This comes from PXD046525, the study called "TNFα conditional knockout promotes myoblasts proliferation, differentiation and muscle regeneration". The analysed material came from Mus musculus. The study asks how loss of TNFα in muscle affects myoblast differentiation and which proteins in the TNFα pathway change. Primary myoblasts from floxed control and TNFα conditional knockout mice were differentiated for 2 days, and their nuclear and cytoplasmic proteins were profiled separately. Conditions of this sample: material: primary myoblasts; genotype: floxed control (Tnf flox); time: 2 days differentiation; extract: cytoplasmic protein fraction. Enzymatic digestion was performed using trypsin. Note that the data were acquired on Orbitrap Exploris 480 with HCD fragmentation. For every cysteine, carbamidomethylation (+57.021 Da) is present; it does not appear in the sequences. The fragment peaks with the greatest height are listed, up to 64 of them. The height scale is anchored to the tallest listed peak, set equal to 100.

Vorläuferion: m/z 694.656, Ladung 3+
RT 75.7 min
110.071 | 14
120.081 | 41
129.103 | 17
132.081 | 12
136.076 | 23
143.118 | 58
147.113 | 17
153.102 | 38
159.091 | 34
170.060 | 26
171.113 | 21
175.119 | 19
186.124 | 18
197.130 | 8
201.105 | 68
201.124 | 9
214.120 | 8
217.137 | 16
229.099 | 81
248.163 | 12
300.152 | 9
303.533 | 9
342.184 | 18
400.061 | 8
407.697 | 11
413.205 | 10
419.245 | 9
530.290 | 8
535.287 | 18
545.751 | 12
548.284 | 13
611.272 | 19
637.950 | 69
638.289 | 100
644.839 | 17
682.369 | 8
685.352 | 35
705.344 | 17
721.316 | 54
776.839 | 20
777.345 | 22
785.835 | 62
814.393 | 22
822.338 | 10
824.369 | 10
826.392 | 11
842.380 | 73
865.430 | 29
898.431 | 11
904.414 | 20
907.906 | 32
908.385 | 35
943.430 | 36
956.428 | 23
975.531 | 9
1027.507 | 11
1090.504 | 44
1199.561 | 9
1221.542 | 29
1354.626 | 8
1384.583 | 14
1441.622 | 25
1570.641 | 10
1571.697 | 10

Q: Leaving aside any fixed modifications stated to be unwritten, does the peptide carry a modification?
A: Nope.

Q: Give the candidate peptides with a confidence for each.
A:
* AVPMIEGYMFEEHEMIR: 99%

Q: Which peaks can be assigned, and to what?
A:
- imm. H, 110.071
- imm. F, 120.081
- imm. Y, 136.076
- a2, 143.118
- b2-H2O, 153.102
- b2, 171.113
- y1, 175.119
- VP internal, 197.130
- PM-CO internal, 201.105
- PM internal, 229.099
- PMI internal, 342.184
- y6^2+, 407.697
- y3, 419.245
- y8^2+, 545.751
- y4, 548.284
- y9^2+, 611.272
- y15^3+, 637.950
- y15^3+ isotope, 638.289
- y5, 685.352
- y11^2+, 721.316
- y12-H2O^2+, 776.839
- y12-H2O^2+ isotope, 777.345
- y12^2+, 785.835
- y6, 814.393
- y13^2+, 842.380
- y14^2+, 907.906
- y7, 943.430
- y15^2+, 956.428
- y8, 1090.504
- y9, 1221.542
- y10, 1384.583
- y11, 1441.622